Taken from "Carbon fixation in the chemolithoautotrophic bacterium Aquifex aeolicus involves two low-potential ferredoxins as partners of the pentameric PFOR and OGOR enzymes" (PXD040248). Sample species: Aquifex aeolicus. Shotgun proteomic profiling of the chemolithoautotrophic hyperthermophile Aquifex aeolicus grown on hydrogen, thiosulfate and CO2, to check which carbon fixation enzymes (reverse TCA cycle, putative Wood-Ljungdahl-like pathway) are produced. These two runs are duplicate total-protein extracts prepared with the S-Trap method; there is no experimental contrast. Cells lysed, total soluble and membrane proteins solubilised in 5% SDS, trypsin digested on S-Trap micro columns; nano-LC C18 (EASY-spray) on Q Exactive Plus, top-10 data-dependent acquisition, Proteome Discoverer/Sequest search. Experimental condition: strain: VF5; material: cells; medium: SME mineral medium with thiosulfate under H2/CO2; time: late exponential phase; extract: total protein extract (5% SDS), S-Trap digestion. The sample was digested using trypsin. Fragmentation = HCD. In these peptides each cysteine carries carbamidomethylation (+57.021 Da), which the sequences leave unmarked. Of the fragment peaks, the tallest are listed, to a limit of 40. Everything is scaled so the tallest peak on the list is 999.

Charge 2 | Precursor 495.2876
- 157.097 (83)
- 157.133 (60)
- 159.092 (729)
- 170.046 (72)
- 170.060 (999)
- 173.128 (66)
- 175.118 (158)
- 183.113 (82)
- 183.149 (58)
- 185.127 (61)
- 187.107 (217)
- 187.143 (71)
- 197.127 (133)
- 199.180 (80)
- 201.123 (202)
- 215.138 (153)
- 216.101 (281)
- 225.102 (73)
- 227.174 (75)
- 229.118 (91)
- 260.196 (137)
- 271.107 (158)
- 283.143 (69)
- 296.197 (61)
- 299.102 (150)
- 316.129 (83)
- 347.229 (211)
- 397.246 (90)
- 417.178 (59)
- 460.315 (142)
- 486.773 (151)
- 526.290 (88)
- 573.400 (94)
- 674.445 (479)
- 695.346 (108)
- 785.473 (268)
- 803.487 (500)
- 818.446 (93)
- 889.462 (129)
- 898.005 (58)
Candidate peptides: {"WETLLSIK": "near certain"}
Modifications: none; Theoretical neutral mass: 988.5593 Da; Error: +1.3 ppm; Share of listed intensity explained: 54%; Backbone bonds with an ion: 6 of 7; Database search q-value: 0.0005; Source protein: Delta-aminolevulinic acid dehydratase (hemB, O67876); Position in protein: 299-306; Observed mass: 988.561 Da; Cleavage: one end was not made by the enzyme
Fragment assignments: 159.092 Imm-W, 173.128 internal LS-CO, 183.113 internal LS-H2O, 187.143 internal TL-CO, 197.127 internal TL-H2O, 199.180 internal LL-CO, 201.123 internal LS, 215.138 internal TL, 227.174 internal LL, 260.196 y2, 316.129 b2, 347.229 y3, 417.178 b3, 460.315 y4, 486.773 prec-NH3++, 573.400 y5, 674.445 y6, 785.473 y7-H2O, 803.487 y7